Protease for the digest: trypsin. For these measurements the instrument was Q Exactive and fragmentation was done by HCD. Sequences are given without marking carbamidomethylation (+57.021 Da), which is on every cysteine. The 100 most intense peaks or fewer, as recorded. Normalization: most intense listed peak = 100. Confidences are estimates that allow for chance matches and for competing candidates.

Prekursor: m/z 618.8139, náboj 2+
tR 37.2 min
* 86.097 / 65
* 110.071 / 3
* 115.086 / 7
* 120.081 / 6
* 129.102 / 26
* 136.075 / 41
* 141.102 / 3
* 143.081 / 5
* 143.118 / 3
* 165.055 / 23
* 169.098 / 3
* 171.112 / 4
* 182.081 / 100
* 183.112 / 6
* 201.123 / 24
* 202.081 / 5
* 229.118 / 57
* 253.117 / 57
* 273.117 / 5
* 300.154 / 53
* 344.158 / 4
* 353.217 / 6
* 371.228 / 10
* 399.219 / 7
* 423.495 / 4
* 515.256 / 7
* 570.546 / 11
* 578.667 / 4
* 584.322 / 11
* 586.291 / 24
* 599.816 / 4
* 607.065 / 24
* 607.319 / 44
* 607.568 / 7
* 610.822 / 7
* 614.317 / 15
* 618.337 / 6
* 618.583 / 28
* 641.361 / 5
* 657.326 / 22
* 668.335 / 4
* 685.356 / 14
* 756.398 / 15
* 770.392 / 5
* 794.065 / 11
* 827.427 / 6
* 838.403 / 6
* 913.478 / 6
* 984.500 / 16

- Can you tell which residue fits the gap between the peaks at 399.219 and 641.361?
  Gap of 242.142 observed, consistent with residue mass 242.138 for lysine (K) with a diglycine remnant of ubiquitin.

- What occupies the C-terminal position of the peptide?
  Y, that is, tyrosine.

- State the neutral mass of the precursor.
  1235.613 Da. Working: subtract the proton mass 1.00728 from the m/z, then multiply by 2.

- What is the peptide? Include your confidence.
  LDAVK(+114.04)SNAAAY
Posterior probability: 99%

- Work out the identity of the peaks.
  182.081 y1, 86.097 imm L/I, 229.118 b2, 253.117 y2, 300.154 b3, 136.075 imm Y, 201.123 a2, 984.500 b9, 371.228 a4, 115.086 AA-28 internal, 515.256 K(+114.04)SNA internal, 399.219 b4, 913.478 b8, 838.403 y7, 641.361 b5, 273.117 SNA internal, 143.081 AA internal, 202.081 SN internal, 171.112 AV internal, 344.158 SNAA internal, 143.118 AV-28 internal

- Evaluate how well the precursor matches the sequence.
  With a calculated m/z of 618.8146, the error comes to -1.1 ppm.

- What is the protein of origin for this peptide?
  Catenin delta-1 (Ctnnd1, P30999), residues 379 to 389 (shared; other genes: 2).

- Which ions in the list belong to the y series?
  y1, y2 and y7.